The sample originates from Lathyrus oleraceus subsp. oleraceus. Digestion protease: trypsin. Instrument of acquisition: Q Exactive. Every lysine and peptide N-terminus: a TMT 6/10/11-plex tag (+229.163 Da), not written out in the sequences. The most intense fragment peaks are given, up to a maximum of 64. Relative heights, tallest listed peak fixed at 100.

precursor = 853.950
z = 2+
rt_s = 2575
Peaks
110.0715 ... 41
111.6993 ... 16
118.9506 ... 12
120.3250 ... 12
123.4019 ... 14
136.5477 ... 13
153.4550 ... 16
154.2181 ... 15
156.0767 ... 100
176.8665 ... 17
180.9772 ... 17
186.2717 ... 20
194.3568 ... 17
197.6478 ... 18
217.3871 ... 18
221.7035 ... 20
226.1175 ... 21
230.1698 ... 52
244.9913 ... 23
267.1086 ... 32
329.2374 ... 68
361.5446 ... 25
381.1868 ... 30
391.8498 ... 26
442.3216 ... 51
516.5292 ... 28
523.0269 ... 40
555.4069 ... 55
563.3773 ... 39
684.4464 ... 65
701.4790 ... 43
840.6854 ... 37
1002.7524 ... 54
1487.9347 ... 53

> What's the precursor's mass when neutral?
With 1.00728 as the proton mass, (m/z − 1.00728) × 2 = 1705.885 Da.

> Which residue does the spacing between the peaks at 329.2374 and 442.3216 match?
A difference of 113.0842 is observed; it matches leucine or isoleucine (L/I), residue mass 113.0841.

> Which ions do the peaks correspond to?
156.08 = y1, 329.24 = b1, 684.45 = b4, 555.41 = b3, 230.17 = tag ion, 442.32 = b2, 110.07 = immonium H, 267.11 = y2-NH3, 381.19 = y3

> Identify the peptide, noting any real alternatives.
VLLEQQEQEPQH [99%]

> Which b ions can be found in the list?
b1, b2, b3 and b4.

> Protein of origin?
Provicilin (P02854, Pisum sativum), residues 183 to 194 (shared; other genes: 8).

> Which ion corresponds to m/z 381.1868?
The ion at m/z 381.1868 is y3, corresponding to the last 3 residues (PQH), charge 1+.

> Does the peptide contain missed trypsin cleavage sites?
Zero.